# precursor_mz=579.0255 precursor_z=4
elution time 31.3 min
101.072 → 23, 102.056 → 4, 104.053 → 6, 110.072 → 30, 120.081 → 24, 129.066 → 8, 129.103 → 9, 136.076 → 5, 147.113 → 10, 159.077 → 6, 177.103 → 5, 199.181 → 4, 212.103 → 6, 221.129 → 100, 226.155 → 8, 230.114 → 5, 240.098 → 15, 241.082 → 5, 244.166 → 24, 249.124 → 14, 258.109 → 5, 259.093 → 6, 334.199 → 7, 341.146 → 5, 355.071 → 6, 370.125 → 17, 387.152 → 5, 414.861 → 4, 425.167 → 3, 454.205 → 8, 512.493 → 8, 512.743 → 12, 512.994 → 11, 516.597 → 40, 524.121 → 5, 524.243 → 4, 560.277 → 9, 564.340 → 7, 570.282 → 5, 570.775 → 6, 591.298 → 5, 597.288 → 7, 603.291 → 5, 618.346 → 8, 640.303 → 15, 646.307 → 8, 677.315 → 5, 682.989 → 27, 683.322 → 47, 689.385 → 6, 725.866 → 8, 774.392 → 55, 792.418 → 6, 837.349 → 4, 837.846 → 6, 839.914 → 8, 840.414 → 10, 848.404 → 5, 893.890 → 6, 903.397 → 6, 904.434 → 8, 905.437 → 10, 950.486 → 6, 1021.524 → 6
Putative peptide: TFQEEMPPRPC(cam)GGHASSSLPK (prob. 0.99)
Calculated mass: 2312.0678 Da
Error: +2.2 ppm
Matched intensity: 61%
Bond coverage: 10 of 20
Source protein: 3'-5' RNA nuclease TATDN2 (TATDN2, Q93075)
Residues: 464-484
Stretches of unproven order: T1-F2, P8-H14, S16-L19
Peak annotations: 101.072 (imm. Q), 102.056 (imm. E), 104.053 (imm. M), 110.072 (imm. H), 120.081 (imm. F), 129.103 (y1-H2O), 147.113 (y1), 159.077 (int(AS)), 221.129 (a2), 226.155 (y2-H2O), 230.114 (int(QE-CO)), 240.098 (int(QE-H2O)), 241.082 (int(EE-H2O)), 244.166 (y2), 249.124 (b2), 258.109 (int(QE)), 259.093 (int(EE)), 387.152 (int(QEE)), 516.597 (y15+++), 560.277 (y16+++), 603.291 (y17+++), 618.346 (y6), 646.307 (y18+++), 689.385 (y7), 725.866 (y14++), 774.392 (y15++), 839.914 (y16++), 840.414 (y16++ iso1), 904.434 (y17++)

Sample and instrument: Derived from Homo sapiens. Cleavage enzyme: trypsin. For these spectra the fragmentation method was HCD.